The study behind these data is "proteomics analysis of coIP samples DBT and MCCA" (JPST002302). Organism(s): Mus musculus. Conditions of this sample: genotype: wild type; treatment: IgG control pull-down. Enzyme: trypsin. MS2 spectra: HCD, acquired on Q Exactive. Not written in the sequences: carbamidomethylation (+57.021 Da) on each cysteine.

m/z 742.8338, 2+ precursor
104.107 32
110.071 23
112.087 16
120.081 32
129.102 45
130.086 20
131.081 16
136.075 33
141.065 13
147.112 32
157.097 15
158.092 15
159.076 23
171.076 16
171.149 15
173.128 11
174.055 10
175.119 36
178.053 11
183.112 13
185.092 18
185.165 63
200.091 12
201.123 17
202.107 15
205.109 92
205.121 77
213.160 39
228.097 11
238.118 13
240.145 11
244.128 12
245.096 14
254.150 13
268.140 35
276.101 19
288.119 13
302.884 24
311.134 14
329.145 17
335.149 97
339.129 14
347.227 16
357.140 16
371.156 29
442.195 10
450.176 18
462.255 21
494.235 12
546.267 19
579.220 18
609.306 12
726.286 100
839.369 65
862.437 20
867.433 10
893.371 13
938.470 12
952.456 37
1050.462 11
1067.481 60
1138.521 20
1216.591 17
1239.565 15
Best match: ASSTAN[Deamidated]LIFEDCR
Estimated confidence: near certain, 99%
Modifications: deamidation on N6 | Elemental formula: C61H97N17O24S | Error: -5.6 ppm | Share of listed intensity explained: 39% | Cleavages seen: 11 of 12 | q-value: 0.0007 | Protein's organism: Mus musculus | Neutral mass: 1483.653 Da | Residues whose order the peaks leave open: A1-S2
Peaks accounted for:
* 112.09 = immonium R-17
* 120.08 = immonium F
* 131.08 = a2
* 141.07 = b2-18
* 158.09 = y1-17
* 159.08 = b2
* 175.12 = y1
* 228.10 = b3-18
* 288.12 = internal TAN[Deamidated]
* 329.15 = b4-18
* 335.15 = y2
* 450.18 = y3
* 579.22 = y4
* 726.29 = y5
* 839.37 = y6
* 952.46 = y7
* 1050.46 = y8-17
* 1067.48 = y8
* 1138.52 = y9
* 1239.57 = y10